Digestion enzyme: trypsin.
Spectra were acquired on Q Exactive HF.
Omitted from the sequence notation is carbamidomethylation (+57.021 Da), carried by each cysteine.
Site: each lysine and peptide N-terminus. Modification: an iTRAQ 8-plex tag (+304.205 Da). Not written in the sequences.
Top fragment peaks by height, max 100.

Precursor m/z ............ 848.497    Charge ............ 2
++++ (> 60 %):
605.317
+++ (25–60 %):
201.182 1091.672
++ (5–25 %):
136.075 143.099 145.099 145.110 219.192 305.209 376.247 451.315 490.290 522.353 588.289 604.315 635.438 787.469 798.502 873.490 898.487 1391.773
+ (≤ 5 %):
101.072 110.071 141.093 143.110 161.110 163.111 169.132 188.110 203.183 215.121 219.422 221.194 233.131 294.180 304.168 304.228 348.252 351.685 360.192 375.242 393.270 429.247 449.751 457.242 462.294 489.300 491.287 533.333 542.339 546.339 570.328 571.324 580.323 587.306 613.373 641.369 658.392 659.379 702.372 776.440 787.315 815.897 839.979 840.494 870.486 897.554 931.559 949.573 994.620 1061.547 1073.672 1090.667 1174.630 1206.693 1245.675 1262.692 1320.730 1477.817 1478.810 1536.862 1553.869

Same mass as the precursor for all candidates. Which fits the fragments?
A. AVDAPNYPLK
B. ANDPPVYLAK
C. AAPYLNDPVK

B, which is ANDPPVYLAK. Ion matches (b and y): 4 for A, 18 for B and 4 for C.

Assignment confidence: confident, 99%
Assignments: {"136.075": "imm. Y", "294.180": "int PPV", "305.209": "tag ion", "348.252": "a1", "360.192": "int PVY", "376.247": "b1", "451.315": "y1", "457.242": "int PPVY", "462.294": "a2", "489.300": "y6-NH3++", "490.290": "b2", "522.353": "y2", "546.339": "y7++", "570.328": "int PPVYL", "587.306": "b3-H2O", "588.289": "b3-NH3", "605.317": "b3", "635.438": "y3", "702.372": "b4", "798.502": "y4", "839.979": "precursor-NH3++", "897.554": "y5", "898.487": "b6", "994.620": "y6", "1061.547": "b7", "1091.672": "y7", "1174.630": "b8", "1206.693": "y8", "1245.675": "b9", "1320.730": "y9"}